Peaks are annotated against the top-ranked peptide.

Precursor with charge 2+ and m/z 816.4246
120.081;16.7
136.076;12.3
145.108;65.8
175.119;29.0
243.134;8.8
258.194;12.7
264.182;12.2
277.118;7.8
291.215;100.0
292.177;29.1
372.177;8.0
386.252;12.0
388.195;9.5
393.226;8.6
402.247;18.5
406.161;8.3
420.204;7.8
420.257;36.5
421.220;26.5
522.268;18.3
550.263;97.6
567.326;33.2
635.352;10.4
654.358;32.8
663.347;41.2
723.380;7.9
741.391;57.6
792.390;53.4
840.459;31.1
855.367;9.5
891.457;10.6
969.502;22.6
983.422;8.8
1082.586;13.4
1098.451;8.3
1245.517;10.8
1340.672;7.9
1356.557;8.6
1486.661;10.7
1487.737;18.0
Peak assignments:
- y1, 291.215
- b3, 550.263
- intact tag, 145.108
- y5, 741.391
- b5, 792.390
- b4, 663.347
- y2, 420.257
- y3, 567.326
- y4, 654.358
- y6, 840.459
- b1, 292.177
- b2, 421.220
- y7, 969.502
- y2-H2O, 402.247
- a3, 522.268
- imm F, 120.081
- y8, 1082.586
- a1, 264.182
- b6, 891.457
- a4, 635.352
- EL internal, 243.134
- a2, 393.226
- EEL internal, 372.177
- y5-H2O, 723.380
- y10, 1340.672
- FE internal, 277.118
Plausible peptides:
1. (itraq4)-FEELEVSSFEK(itraq4) (99%)
Modifications: an iTRAQ 4-plex tag on the N-terminus and an iTRAQ 4-plex tag on K11; Molecular formula: C69[13C]6H114N14[15N]2O24; Calculated mass: 1630.8334 Da; Bonds covered: 10 of 10; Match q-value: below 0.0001; Protein: 3-ketodihydrosphingosine reductase (Kdsr, Q6GV12); Position in protein: 130-140; Protein's organism: Mus musculus; Stretches of unproven order: none

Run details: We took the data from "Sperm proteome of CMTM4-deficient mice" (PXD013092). Derived from Mus musculus. The sample: material: sperm; itraq mix: Cmtm4 knockout and wild type. Proteolysis: trypsin. Measured on Q Exactive.